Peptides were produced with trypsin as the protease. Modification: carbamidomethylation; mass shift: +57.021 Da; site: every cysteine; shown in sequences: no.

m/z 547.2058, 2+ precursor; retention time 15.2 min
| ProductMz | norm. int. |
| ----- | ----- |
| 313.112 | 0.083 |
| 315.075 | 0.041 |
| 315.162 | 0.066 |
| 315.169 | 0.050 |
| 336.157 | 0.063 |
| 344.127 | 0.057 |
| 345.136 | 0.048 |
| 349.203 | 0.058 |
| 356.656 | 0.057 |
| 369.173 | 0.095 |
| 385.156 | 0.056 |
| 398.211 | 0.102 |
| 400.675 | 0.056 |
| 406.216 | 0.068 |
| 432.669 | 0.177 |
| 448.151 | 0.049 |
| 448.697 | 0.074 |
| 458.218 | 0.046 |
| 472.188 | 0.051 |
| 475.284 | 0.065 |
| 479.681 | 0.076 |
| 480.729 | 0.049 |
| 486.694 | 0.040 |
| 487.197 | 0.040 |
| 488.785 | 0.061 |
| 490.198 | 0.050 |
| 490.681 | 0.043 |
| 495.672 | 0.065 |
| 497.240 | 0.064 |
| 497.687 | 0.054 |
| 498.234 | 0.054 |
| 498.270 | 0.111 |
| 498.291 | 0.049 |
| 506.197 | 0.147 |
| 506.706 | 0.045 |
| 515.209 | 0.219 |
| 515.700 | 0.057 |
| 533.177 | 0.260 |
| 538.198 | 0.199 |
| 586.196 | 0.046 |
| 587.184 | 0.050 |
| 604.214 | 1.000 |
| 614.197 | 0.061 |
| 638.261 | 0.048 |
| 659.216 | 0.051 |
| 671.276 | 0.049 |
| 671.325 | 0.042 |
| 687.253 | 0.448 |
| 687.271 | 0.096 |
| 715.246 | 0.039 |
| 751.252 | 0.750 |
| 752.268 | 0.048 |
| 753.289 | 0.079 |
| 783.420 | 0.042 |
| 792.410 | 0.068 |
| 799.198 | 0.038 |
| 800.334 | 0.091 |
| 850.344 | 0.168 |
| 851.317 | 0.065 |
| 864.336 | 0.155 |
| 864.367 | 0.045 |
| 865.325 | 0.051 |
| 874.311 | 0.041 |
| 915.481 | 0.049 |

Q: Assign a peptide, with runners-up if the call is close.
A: GGDLM[Oxidation]AY[Phospho]DR 0.99

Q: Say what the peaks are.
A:
y4	604.214
y5	751.252
y5-CH4SO	687.253
y3	533.177
precursor-CH4SO++	515.209
precursor-H2O++	538.198
y6++	432.669
y6	864.336
y6-CH4SO	800.334
b6-CH4SO	497.240
y6-CH4SO++	400.675
b5-H2O	472.188
b5	490.198
y4-NH3	587.184
int. AY[Phospho]	315.075

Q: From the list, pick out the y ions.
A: y3, y4, y5 and y6.